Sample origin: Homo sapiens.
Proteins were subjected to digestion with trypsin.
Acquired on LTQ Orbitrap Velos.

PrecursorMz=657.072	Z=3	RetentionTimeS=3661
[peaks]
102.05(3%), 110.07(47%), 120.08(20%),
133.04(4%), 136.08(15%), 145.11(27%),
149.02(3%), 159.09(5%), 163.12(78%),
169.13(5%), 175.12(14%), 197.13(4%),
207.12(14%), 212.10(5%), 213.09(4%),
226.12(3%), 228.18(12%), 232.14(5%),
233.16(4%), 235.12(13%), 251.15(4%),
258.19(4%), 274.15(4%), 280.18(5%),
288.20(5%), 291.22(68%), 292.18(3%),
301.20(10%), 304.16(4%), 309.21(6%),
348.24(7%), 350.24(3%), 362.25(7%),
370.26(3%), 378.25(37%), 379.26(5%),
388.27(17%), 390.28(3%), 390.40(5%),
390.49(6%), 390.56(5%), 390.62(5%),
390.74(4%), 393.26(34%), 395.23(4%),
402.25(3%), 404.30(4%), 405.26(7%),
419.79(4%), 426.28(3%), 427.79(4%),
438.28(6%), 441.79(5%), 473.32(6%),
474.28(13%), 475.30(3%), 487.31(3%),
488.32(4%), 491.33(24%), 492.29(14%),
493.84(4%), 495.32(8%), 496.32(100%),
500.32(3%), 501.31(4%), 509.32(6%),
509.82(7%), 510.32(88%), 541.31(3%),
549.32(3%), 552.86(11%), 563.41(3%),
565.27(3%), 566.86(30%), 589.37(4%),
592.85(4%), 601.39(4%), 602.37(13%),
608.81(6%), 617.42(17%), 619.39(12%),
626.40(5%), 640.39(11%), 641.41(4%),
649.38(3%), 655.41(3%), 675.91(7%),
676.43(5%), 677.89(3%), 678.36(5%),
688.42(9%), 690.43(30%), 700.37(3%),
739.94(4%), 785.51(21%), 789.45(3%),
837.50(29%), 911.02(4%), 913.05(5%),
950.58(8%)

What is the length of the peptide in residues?
Its length is 14 residues.

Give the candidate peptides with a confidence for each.
- (+144.10)-SLK(+144.10)PAPHLFAQLSK(+144.10) (99%)

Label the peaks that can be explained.
110.07 is Imm-H, 120.08 is Imm-F, 207.12 is internal PH-CO, 232.14 is b1, 235.12 is internal PH, 251.15 is internal HL, 291.22 is y1, 309.21 is b3 2+, 370.26 is internal K(+144.10)P, 378.25 is y2, 393.26 is b5 2+, 441.79 is b6 2+, 473.32 is y3-H2O, 491.33 is y3, 501.31 is b7-H2O 2+, 510.32 is b7 2+, 566.86 is b8 2+, 592.85 is y9 2+, 602.37 is y4-NH3, 617.42 is b3, 619.39 is y4, 640.39 is b9 2+, 675.91 is b10 2+, 690.43 is y5, 739.94 is b11 2+, 785.51 is b5, 837.50 is y6, 950.58 is y7

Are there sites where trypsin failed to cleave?
The peptide contains none.

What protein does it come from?
CCR4-NOT transcription complex subunit 1 (CNOT1, A5YKK6), residues 104 to 117.

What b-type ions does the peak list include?
b1, b3, b5, b6, b7, b8, b9, b10 and b11.

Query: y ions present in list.
y1, y2, y3, y4, y5, y6, y7 and y9.